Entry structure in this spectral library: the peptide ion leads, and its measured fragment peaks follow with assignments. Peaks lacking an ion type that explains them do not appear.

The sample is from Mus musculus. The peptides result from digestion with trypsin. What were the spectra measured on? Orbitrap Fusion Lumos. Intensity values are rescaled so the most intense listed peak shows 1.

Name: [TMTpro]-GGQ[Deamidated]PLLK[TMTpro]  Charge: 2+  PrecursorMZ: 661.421
305.214  0.397 <whole tag>
419.257  0.235 <b2+>
451.319  1.000 <y1+>
520.304  0.120 <a3+>
548.299  0.289 <b3+>
564.403  0.185 <y2+>
645.352  0.071 <b4+>
730.440  0.130 <a5+>
758.435  0.209 <b5+>
774.539  0.293 <y4+>
871.518  0.130 <b6+>
903.581  0.060 <y5+>
Probability correct: 98%

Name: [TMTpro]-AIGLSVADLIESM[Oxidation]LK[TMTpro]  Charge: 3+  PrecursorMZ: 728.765
305.214  0.264 <whole tag>
348.256  0.057 <a1+>
376.251  0.160 <b1+>
451.319  1.000 <y1+>
489.335  0.157 <b2+>
546.356  0.162 <b3+>
564.403  0.227 <y2+>
659.440  0.172 <b4+>
734.473  0.108 <y4-CH4SO+>
746.472  0.257 <b5+>
863.515  0.074 <y5-CH4SO+>
927.514  0.057 <y5+>
1031.603  0.467 <b8+>
1144.691  0.067 <b9+>
Probability correct: 99%

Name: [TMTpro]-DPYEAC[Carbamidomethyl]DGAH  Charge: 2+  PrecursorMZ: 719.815
110.071  0.486 <imm H>
136.076  0.089 <imm Y>
156.077  1.000 <y1+>
209.103  0.040 <y2-H2O+>
227.114  0.106 <y2+>
232.075  0.020 <internal-AC[Carbamidomethyl]>
233.128  0.114 <internal-PY-CO>
261.123  0.095 <internal-PY>
266.124  0.023 <y3-H2O+>
276.065  0.042 <internal-C[Carbamidomethyl]D>
284.135  0.145 <y3+>
293.114  0.028 <internal-YE>
305.214  0.045 <whole tag>
333.086  0.092 <internal-C[Carbamidomethyl]DG>
347.102  0.021 <internal-AC[Carbamidomethyl]D>
364.150  0.021 <internal-YEA>
381.151  0.015 <y4-H2O+>
390.166  0.147 <internal-PYE>
399.162  0.067 <y4+>
404.123  0.032 <internal-AC[Carbamidomethyl]DG>
420.241  0.648 <b1+>
461.203  0.092 <internal-PYEA>
517.294  0.145 <b2+>
541.182  0.018 <y5-H2O+>
559.192  0.065 <y5+>
612.219  0.018 <y6-H2O+>
621.233  0.020 <internal-PYEAC[Carbamidomethyl]>
630.230  0.082 <y6+>
652.362  0.096 <a3+>
680.357  0.202 <b3+>
736.260  0.062 <internal-PYEAC[Carbamidomethyl]D>
741.261  0.021 <y7-H2O+>
759.272  0.025 <y7+>
781.404  0.053 <a4+>
809.399  0.276 <b4+>
852.441  0.022 <a5+>
862.426  0.014 <b5-H2O+>
880.436  0.117 <b5+>
922.335  0.014 <y8+>
1019.387  0.120 <y9+>
1155.492  0.046 <b7+>
1212.513  0.050 <b8+>
Probability correct: 99%

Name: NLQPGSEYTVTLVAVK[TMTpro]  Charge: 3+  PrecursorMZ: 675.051
136.075  0.068 <imm Y>
143.118  0.059 <internal-VA-CO>
155.081  0.038 <internal-PG>
171.113  0.039 <internal-VA>
187.144  0.055 <internal-TL-CO>
200.139  0.382 <a2+>
215.139  0.053 <internal-TL>
228.134  0.187 <b2+>
242.113  0.048 <internal-PGS>
305.214  0.129 <whole tag>
338.181  0.043 <b3-H2O+>
339.166  0.080 <b3-NH3+>
356.192  0.328 <b3+>
371.156  0.196 <internal-PGSE>
437.166  0.044 <internal-GSEY>
451.320  1.000 <y1+>
534.219  0.142 <internal-PGSEY>
550.388  0.667 <y2+>
621.425  0.706 <y3+>
635.266  0.101 <internal-PGSEYT>
720.493  0.288 <y4+>
833.577  0.056 <y5+>
889.403  0.042 <b8+>
934.624  0.057 <y6+>
972.436  0.069 <b9-H2O+>
990.451  0.044 <b9+>
1172.554  0.044 <b11-H2O+>
Probability correct: 99%

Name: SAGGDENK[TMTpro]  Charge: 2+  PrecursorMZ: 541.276
115.050  0.071 <internal-GG>
145.060  0.038 <internal-GD-CO>
159.076  0.375 <b2+>
173.055  0.082 <internal-GD>
186.087  0.036 <internal-AGG>
198.087  0.048 <b3-H2O+>
216.098  0.127 <b3+>
217.082  0.087 <internal-DE-CO>
226.082  0.068 <internal-EN-H2O>
230.077  0.309 <internal-GGD>
244.092  0.051 <internal-EN>
245.076  0.173 <internal-DE>
273.119  0.057 <b4+>
301.114  0.079 <internal-AGGD>
302.098  0.049 <internal-GDE>
305.214  0.345 <whole tag>
341.109  0.072 <internal-DEN-H2O>
359.119  0.066 <internal-DEN>
370.135  0.094 <b5-H2O+>
388.146  0.063 <b5+>
451.319  1.000 <y1+>
548.335  0.194 <y2-NH3+>
565.362  0.961 <y2+>
676.394  0.172 <y3-H2O+>
677.378  0.072 <y3-NH3+>
694.404  0.321 <y3+>
809.430  0.147 <y4+>
866.452  0.110 <y5+>
923.473  0.124 <y6+>
Probability correct: 99%